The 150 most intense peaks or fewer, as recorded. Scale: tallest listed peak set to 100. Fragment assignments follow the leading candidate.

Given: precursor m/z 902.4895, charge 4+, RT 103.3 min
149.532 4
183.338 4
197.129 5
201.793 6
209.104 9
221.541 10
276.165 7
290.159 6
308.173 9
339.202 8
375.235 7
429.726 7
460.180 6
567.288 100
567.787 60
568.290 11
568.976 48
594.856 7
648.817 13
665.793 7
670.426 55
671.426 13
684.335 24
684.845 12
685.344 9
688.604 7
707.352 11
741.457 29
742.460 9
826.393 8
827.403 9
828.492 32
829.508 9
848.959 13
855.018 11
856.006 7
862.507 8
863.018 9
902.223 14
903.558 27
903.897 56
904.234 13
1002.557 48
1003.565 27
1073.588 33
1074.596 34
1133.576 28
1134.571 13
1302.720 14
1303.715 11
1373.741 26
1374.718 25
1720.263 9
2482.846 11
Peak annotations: [(567.288, "b12(2+)"), (567.787, "b12(2+) M+1"), (670.426, "y6"), (1002.557, "y10"), (1074.596, "y11 M+1"), (1073.588, "y11"), (828.492, "y8"), (741.457, "y7"), (1133.576, "b12"), (1003.565, "y10 M+1"), (1373.741, "y14"), (684.335, "b14(2+)"), (1302.720, "y13"), (671.426, "y6 M+1"), (648.817, "b13(2+)"), (1134.571, "b12 M+1"), (568.290, "b12(2+) M+2"), (1303.715, "y13 M+1"), (707.352, "b7"), (209.104, "b2"), (742.460, "y7 M+1"), (308.173, "b3"), (826.393, "b17-NH3(2+)"), (339.202, "internal PLQ"), (375.235, "y3"), (276.165, "y2"), (290.159, "b3-H2O"), (197.129, "internal VP")]
Likeliest peptide: HAVPTNSLAGNAYALTSPLQLLATQASSSAPVVVTR isolated at M+1
Probability correct: 0.90
Alternatives: nothing close
Formula: C158H261N45O51 | Share of listed intensity explained: 65% | From protein: Forkhead box protein K1 (FOXK1, P85037) | Species: Homo sapiens

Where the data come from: Biological source: Homo sapiens. Conditions of this sample: strain: NB4; material: cells; medium: RPMI-1640; method: label-free nanoLC-MS/MS, Q Exactive, Top10 HCD. Proteolysis was carried out with trypsin. The technique used to fragment the peptides was HCD.